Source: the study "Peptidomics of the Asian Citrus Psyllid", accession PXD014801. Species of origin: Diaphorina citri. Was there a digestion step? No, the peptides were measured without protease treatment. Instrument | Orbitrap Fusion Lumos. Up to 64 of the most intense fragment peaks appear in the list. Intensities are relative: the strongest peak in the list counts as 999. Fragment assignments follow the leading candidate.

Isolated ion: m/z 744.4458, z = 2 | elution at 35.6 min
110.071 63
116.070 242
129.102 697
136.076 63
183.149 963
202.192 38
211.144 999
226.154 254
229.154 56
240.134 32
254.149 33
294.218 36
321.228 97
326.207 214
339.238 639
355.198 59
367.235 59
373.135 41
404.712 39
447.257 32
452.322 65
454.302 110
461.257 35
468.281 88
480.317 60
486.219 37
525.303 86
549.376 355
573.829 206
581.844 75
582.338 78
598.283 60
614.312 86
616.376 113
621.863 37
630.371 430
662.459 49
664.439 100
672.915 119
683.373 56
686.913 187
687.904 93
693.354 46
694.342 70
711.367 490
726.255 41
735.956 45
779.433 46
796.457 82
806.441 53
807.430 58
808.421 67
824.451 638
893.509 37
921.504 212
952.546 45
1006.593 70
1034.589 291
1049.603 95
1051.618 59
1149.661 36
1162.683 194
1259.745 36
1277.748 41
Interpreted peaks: 116.070 [y1 +P], 229.154 [y2 +I], 326.207 [y3 +P], 454.302 [y4 +K], 664.439 [y6 +PI], 1149.661 [y10], 1277.748 [y11 +K], 687.904 [y12^2 +P], 211.144 [b2 +IP], 339.238 [b3 +K], 468.281 [b4 +E], 711.367 [b6 +NE], 824.451 [b7 +L], 921.504 [b8 +P], 461.257 [b8^2], 1034.589 [b9 +I], 1162.683 [b10 +K], 581.844 [b10^2], 1259.745 [b11 +P], 630.371 [b11^2], 686.913 [b12^2 +I], 321.228 [b3-18], 693.354 [b6-18], 694.342 [b6-17], 806.441 [b7-18], 807.430 [b7-17], 621.863 [b11-17^2], 183.149 [a2], 683.373 [a6], 796.457 [a7], 893.509 [a8], 1006.593 [a9], 226.154 [int. PK], 355.198 [int. PKE], 373.135 [int. ENE], 452.322 [int. LPIK], 486.219 [int. ENEL], 549.376 [int. PIKPI], 598.283 [int. PKENE]
Putative peptide: IPKENELPIKPIP - high
Chemical formula: C70H118N16O19
Matched intensity: 77%
Bond coverage: 11 of 12
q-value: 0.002
Protein match: Uncharacterized protein LOC103510411 isoform X1 (LOC103510411, A0A1S4ED84)
Residues: 145-157
Species: Diaphorina citri
Measured neutral mass: 1486.877 Da
Residues the ladder does not order: N5-E6